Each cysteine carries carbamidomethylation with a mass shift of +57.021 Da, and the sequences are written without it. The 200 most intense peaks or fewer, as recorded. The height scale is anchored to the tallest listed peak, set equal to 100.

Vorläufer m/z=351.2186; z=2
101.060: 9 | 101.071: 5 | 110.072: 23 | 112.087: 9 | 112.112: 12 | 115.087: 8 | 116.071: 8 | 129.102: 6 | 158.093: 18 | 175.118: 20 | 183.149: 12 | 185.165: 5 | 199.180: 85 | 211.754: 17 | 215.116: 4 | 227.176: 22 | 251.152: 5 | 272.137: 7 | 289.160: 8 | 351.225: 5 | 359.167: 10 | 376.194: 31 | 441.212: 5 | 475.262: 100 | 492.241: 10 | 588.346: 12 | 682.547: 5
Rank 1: IIVSGGR (prob. 99%)
Monoisotopic mass: 700.4232 Da; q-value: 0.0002; Protein match: Electron transfer flavoprotein subunit alpha (fixB, Q0KDF9); Protein positions: 196-202; Organism: Cupriavidus necator; Observed mass: 700.423 Da
Labelled peaks:
y5	475.262
a2	199.180
y4	376.194
b2	227.176
y1	175.118
y1-NH3	158.093
y6	588.346
y4-NH3	359.167
imm R-NH3	112.087
y3	289.160
y3-NH3	272.137
y2-NH3	215.116

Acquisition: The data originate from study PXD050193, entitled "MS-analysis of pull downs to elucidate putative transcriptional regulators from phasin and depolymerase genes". Species of origin: Cupriavidus necator H16. The digest was prepared with trypsin. Analysis was carried out on Q Exactive HF. Where isotope peaks gave a fragment's charge, it was converted to its singly charged m/z.